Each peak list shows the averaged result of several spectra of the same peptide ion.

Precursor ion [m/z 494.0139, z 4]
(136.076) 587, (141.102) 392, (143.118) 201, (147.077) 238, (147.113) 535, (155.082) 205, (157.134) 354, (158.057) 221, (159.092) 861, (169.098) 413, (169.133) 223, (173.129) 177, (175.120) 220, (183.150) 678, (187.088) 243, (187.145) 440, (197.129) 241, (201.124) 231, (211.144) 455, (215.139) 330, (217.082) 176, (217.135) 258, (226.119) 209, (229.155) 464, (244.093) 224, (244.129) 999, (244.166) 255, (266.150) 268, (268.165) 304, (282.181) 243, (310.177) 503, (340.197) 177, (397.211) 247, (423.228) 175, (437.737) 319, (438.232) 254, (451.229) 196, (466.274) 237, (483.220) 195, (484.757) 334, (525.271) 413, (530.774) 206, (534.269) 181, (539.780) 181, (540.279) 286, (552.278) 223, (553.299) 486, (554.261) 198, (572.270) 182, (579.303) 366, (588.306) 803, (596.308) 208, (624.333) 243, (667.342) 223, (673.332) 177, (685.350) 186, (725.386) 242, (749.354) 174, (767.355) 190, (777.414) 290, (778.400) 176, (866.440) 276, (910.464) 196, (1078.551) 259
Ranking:
- AGDVAASLLPPAGQTASGVYK (prob. 99%)
Formula: C87H141N23O29; Explained intensity: 41%; Order not fixed by the main ion series: A1-D3, V4-S7, P11-A12, G13-Q14, G18-V19
Annotation: 244.129 = SGV internal, 588.306 = y12^2, 136.076 = imm. Y, 147.113 = y1, 310.177 = y2, 553.299 = y5, 579.303 = y12-H2O^2, 266.150 = PPA internal, 1078.551 = y11, 624.333 = y6, 725.386 = y7, 147.077 = y2-NH3^2, 466.274 = y4, 244.093 = b3, 552.278 = PPAGQT internal, 667.342 = b8-H2O, 226.119 = PAG internal, 530.774 = y11-H2O^2, 554.261 = b7-H2O, 451.229 = PPAGQ internal, 910.464 = y9, 685.350 = b8, 572.270 = b7, 539.780 = y11^2

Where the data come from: The sample was obtained from Escherichia coli. Fragmentation: HCD.